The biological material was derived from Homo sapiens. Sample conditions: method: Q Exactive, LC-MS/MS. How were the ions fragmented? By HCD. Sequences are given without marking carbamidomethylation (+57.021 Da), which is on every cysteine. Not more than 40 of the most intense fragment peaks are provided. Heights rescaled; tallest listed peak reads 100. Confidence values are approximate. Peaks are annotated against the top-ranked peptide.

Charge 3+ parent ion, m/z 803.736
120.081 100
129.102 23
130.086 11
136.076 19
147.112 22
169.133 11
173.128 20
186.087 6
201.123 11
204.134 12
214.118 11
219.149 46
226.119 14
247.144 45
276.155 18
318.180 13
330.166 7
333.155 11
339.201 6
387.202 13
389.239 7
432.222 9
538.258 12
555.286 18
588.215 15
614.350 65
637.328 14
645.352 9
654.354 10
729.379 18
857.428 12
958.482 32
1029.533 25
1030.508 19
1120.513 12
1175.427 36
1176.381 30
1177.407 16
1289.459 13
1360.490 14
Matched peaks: 120.081 -> Imm-F; 129.102 -> y1-H2O; 130.086 -> y1-NH3; 136.076 -> Imm-Y; 147.112 -> y1; 186.087 -> NA internal; 214.118 -> b2; 226.119 -> PQ internal; 276.155 -> y2; 339.201 -> PQI internal; 389.239 -> y3; 538.258 -> b6-NH3; 555.286 -> b6; 614.350 -> y5; 637.328 -> b7-NH3; 654.354 -> b7; 729.379 -> y6; 857.428 -> y7; 958.482 -> y8; 1120.513 -> b11
Possible identities:
1) VNNAGVVYTSDLFATQDPQIEK	very strong, 99%
Elemental formula: C106H165N27O37; Theoretical neutral mass: 2408.1860 Da; Cleavages seen: 11 of 21; Source protein: Estradiol 17-beta-dehydrogenase 11 (HSD17B11, Q8NBQ5); Location: 118-139; Observed mass: 2408.186 Da; Order taken from the database: V1-N2, N3-V6, Y8-D11, L12-A14, P18-Q19